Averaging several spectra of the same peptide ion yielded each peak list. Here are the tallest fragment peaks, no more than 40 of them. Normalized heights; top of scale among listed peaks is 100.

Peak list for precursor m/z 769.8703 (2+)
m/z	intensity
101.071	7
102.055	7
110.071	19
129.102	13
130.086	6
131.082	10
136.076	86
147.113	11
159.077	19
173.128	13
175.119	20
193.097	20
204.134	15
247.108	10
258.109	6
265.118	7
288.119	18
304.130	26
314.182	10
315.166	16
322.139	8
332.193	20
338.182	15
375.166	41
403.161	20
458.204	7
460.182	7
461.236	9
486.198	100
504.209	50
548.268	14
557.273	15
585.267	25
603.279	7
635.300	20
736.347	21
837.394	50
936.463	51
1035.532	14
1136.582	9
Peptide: Q(-17.03)AGYTVVTTSSEQGK
Conf.: 99%
Modified residues: cyclisation to pyroglutamate on Q1
Share of listed intensity explained: 81%
Cleavages seen: 11 of 14
Organism: Escherichia coli
Matched peaks: immonium Q = 101.071; immonium E = 102.055; y1-H2O = 129.102; y1-NH3 = 130.086; immonium Y = 136.076; y1 = 147.113; y2 = 204.134; int YT-H2O = 247.108; int EQ = 258.109; int YT = 265.118; int GYT-H2O = 304.130; y3-H2O = 314.182; y3-NH3 = 315.166; int GYT = 322.139; y3 = 332.193; a4 = 375.166; b4 = 403.161; y4 = 461.236; b5-H2O = 486.198; b5 = 504.209; y5 = 548.268; b6-H2O = 585.267; b6 = 603.279; y6 = 635.300; y7 = 736.347; y8 = 837.394; y9 = 936.463; y10 = 1035.532; y11 = 1136.582

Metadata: Sample species: Escherichia coli. Fragmented by HCD.